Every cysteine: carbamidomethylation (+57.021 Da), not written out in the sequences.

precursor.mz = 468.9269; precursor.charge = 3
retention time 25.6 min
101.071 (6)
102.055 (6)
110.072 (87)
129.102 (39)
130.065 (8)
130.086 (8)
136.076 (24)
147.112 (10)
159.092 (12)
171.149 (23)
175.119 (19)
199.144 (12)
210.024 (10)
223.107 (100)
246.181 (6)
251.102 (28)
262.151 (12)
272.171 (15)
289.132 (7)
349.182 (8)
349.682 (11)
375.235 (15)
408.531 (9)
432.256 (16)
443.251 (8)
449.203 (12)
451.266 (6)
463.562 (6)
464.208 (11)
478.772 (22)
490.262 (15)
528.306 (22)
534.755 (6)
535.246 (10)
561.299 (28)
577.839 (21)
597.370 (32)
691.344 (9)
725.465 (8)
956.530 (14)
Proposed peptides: {"SYVVACKPPQKK": 0.99}
Modified residues: only the fixed ones; Molecular formula: C63H105N17O17S; Calculated monoisotopic mass: 1403.7595 Da; Explained intensity: 54%; Bonds covered: 7 of 11; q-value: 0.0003; Observed mass: 1403.759 Da; Residues the ladder does not order: S1-Y2, P8-K11
Annotation: 101.07 -> Q immonium; 129.10 -> y1-H2O; 130.09 -> y1-NH3; 136.08 -> Y immonium; 147.11 -> y1; 171.15 -> internal VV-CO; 199.14 -> internal VV; 223.11 -> a2; 251.10 -> b2; 289.13 -> internal CK; 443.25 -> y7(2+); 451.27 -> internal KPPQ; 478.77 -> y8(2+); 528.31 -> y9(2+); 577.84 -> y10(2+); 597.37 -> y5; 725.47 -> y6; 956.53 -> y8

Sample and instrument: Origin (species): Homo sapiens. Sample details: material: reconstructed human epidermis. Proteolysis was carried out with trypsin. Tandem mass spectra were obtained on Q Exactive HF.